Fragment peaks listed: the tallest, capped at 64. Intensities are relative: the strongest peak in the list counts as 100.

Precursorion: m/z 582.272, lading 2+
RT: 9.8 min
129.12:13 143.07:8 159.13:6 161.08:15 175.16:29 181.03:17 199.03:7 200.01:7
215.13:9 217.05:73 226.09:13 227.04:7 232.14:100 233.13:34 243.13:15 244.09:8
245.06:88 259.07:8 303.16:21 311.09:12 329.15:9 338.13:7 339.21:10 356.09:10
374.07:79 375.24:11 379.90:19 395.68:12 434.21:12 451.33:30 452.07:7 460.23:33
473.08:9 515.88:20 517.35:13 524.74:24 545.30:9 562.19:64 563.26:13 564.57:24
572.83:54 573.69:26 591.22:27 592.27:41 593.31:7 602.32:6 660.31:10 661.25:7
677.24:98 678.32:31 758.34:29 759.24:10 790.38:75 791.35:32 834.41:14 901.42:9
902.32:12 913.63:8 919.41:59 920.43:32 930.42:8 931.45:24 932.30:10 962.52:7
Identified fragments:
- y5, 677.24
- b2, 245.06
- b3, 374.07
- y6, 790.38
- a2, 217.05
- y4, 562.19
- y7, 919.41
- y7(2+), 460.23
- y7 M+1, 920.43
- y6 M+1, 791.35
- y5 M+1, 678.32
- y1, 175.16
- y8(2+), 524.74
- y2, 303.16
- y4 M+1, 563.26
- y3, 434.21
- y6(2+), 395.68
- b3 M+1, 375.24
- b3-18, 356.09
- y5(2+), 339.21
- y5-17, 660.31
- y7-18, 901.42
- b5, 602.32
Peptide matches:
* DEEIDQMKR [0.99]
Theoretical neutral mass: 1162.5288 Da; Share of listed intensity explained: 54%; Backbone bonds with an ion: 8 of 8; Observed mass: 1162.529 Da; Order taken from the database: none

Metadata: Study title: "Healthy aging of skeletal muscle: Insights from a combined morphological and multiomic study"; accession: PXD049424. In terms of species, the sample is from Homo sapiens. Sample details: material: skeletal muscle biopsy; clinical group: healthy (no neuromuscular disorder); extract: whole tissue protein lysate, tryptic digest. enzyme=trypsin. Instrument used: Orbitrap Fusion Lumos. Fragmentation used: HCD. Fragment tolerance: 0.5 m/z.